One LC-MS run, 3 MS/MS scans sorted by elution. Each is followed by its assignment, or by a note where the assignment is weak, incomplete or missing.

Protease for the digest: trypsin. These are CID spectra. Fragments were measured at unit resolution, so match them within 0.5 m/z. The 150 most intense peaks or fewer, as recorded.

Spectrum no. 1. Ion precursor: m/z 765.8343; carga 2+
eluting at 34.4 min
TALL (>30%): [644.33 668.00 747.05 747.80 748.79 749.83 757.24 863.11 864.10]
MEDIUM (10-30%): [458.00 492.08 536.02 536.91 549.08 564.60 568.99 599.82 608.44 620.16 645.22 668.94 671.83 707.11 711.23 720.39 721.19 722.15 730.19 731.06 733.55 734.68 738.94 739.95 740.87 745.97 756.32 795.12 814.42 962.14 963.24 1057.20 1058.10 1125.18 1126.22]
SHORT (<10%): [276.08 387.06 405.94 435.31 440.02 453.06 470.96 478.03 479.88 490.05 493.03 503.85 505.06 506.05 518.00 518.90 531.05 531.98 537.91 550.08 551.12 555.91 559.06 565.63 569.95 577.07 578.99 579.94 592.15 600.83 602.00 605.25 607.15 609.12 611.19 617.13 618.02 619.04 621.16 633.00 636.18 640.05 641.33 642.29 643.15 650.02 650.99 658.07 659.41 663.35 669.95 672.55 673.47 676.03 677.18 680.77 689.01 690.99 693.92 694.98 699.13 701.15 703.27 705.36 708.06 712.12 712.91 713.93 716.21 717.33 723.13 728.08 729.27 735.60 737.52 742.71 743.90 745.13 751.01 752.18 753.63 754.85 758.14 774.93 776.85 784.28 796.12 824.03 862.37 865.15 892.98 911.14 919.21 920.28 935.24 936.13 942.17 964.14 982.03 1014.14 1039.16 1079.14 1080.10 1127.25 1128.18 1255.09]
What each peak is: 276.08 (y2 +EK), 492.08 (y4 +SE), 549.08 (y5 +G), 620.16 (y6 +A), 707.11 (y7 +S), 863.11 (y9 +VG), 962.14 (y10 +V), 1125.18 (y11 +Y), 671.83 (y13 2+ +GC[Carbamidomethyl]), 405.94 (b4), 568.99 (b5 +Y), 668.00 (b6 +V), 824.03 (b8 +VG), 911.14 (b9 +S), 1039.16 (b11 +AG), 1126.22 (b12 +S), 531.05 (y5-H2O), 650.02 (b6-H2O), 640.05 (a6), 550.08 (y5 13C), 569.95 (b5 13C), 621.16 (y6 13C), 668.94 (b6 13C), 708.06 (y7 13C), 864.10 (y9 13C), 963.24 (y10 13C), 1127.25 (b12 13C)
Rank 1: GMGC[Carbamidomethyl]YVVGSAGSEEK (very high, 99%)

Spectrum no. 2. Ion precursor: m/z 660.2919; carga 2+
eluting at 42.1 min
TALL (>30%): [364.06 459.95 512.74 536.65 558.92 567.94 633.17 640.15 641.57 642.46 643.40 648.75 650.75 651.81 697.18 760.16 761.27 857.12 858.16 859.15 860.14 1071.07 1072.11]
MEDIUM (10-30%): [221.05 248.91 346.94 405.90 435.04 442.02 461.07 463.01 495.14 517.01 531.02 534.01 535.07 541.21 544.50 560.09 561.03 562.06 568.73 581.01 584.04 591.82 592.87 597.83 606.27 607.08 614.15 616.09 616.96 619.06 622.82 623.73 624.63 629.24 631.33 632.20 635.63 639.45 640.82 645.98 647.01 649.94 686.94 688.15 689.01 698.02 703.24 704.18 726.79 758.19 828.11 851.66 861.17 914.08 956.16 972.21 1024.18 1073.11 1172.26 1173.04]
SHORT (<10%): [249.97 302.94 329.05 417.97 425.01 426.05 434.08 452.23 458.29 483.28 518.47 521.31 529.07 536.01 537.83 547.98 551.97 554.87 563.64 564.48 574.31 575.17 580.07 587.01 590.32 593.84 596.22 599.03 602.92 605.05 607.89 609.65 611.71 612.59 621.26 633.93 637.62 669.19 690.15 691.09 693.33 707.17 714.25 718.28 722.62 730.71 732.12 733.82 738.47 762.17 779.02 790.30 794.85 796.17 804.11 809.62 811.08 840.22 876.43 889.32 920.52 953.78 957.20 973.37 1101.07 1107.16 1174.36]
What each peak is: 405.90 (y3 +QMK), 534.01 (y4 +Q), 697.18 (y5 +Y), 857.12 (y6 +C[Carbamidomethyl]), 956.16 (y7 +V), 1071.07 (y8 +D), 609.65 (y9 2+ +F), 248.91 (b2 +TF), 364.06 (b3 +D), 463.01 (b4 +V), 914.08 (b7 +C[Carbamidomethyl]YQ), 605.05 (b5-H2O), 1024.18 (b8-H2O), 221.05 (a2), 435.04 (a4), 698.02 (y5 13C), 858.16 (y6 13C), 957.20 (y7 13C), 1072.11 (y8 13C)
Rank 1: TFDVC[Carbamidomethyl]YQQMK (very high, 99%)

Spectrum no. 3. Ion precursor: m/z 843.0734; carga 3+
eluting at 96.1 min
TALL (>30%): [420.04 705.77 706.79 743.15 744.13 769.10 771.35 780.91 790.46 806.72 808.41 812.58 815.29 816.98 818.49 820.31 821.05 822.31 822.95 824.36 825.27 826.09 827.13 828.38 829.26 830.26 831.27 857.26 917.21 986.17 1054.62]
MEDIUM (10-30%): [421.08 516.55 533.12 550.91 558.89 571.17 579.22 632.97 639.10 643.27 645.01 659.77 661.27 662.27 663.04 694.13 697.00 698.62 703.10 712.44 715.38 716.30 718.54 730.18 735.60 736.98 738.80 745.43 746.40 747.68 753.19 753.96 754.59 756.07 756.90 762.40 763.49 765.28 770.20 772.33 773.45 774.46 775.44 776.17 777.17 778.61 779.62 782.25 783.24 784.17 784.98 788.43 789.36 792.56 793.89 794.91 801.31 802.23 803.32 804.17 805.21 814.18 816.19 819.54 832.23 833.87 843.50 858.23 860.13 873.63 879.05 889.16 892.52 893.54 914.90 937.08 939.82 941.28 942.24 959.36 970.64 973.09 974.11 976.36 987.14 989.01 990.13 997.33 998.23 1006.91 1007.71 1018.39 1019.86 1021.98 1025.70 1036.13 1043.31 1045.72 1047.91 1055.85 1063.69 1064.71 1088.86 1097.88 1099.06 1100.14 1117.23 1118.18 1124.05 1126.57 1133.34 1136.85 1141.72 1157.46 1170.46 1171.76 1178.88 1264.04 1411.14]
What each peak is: 420.04 (y4), 533.12 (y5 +L), 743.15 (y7 +PL), 857.26 (y8 +N), 986.17 (y9 +E), 820.31 (y14 2+), 1006.91 (y17 2+ +M[Oxidation]NL), 776.17 (b7), 889.16 (b8 +L), 705.77 (b12 2+), 771.35 (b13 2+ +M), 941.28 (b16 2+ +ENP), 1054.62 (b18 2+ +LL), 1097.88 (b19 2+ +S), 1133.34 (b20 2+ +A), 1117.23 (y10 or b10-H2O), 858.23 (y8 13C), 987.14 (y9 13C)
Rank 1: SVSQLM[Oxidation]NLMDQFMENPLLSASR (low, 45%) or SVSQLMNLM[Oxidation]DQFMENPLLSASR (low, 40%)